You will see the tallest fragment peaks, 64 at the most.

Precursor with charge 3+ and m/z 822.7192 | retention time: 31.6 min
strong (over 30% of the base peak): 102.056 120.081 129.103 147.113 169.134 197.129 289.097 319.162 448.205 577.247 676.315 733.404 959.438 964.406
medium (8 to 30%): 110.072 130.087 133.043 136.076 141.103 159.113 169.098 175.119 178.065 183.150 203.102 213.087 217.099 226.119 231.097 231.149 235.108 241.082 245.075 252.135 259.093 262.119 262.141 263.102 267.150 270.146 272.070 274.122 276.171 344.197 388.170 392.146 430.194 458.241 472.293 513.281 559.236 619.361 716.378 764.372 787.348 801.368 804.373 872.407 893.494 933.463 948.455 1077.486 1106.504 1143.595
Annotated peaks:
102.056  imm(E)
120.081  imm(F)
129.103  y1-18
130.087  y1-17
133.043  imm(C(cam))
147.113  y1
252.135  int(PAT-18)
262.141  y2
270.146  int(PAT)
276.171  b2
319.162  y3
344.197  int(FPV)
430.194  y4-18
448.205  y4
458.241  int(PVFN)
472.293  b4
559.236  y5-18
577.247  y5
619.361  b5
676.315  y6
716.378  b6-17
733.404  b6
787.348  y7-17
804.373  y7
964.406  y8
1077.486  y9
Proposed peptides:
1. KFPVFNPATEEELC(cam)QVEEGDK (99%)
Modifications: carbamidomethylation on C14
Elemental formula: C108H164N26O38S
Monoisotopic mass: 2465.1421 Da
Explained intensity: 56%
Bond coverage: 13 of 20
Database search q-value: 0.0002
Protein match: Aldehyde dehydrogenase 1A1 (ALDH1A1, P00352)
Residues: 37-57
Taxon: Homo sapiens
Precursor neutral mass: 2465.136 Da

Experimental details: organism=Homo sapiens. Digestion: trypsin. Fragment spectra were generated by HCD and measured on Q Exactive.